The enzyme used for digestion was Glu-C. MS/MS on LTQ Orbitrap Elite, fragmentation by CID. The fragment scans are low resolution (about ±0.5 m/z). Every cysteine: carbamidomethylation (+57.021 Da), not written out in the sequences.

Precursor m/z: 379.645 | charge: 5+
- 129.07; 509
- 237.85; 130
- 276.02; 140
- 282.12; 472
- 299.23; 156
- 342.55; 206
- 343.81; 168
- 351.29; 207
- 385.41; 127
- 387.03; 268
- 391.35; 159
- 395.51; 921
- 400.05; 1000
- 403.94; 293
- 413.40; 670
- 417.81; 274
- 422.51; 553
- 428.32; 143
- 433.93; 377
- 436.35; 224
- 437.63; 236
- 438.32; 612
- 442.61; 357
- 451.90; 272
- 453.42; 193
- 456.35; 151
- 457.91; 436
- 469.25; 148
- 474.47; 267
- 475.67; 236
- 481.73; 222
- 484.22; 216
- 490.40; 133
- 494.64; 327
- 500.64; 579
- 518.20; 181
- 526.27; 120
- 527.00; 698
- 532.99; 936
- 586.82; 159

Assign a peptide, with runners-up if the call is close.
KVAPGAAKVTKAAVKAGAKK [99%]

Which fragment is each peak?
y5(2+) 237.85
y9(2+) 422.51
y12(2+) +VTK 586.82
y14(3+) +AK 457.91
y16(3+) +GA 500.64
y17(3+) +P 532.99
b3 +KVA 299.23
b11(2+) 526.27
y1-H2O 129.07
y5-H2O 456.35
b5-NH3 436.35
y7(2+) or b11(3+) 351.29
b5 or b10-H2O(2+) 453.42
y5 or b15(3+) 474.47

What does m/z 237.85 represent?
You are looking at y5(2+) at m/z 237.85, which corresponds to the last 5 residues (AGAKK), charge 2+.

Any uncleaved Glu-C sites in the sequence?
No missed cleavages.

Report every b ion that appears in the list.
b3 and b11.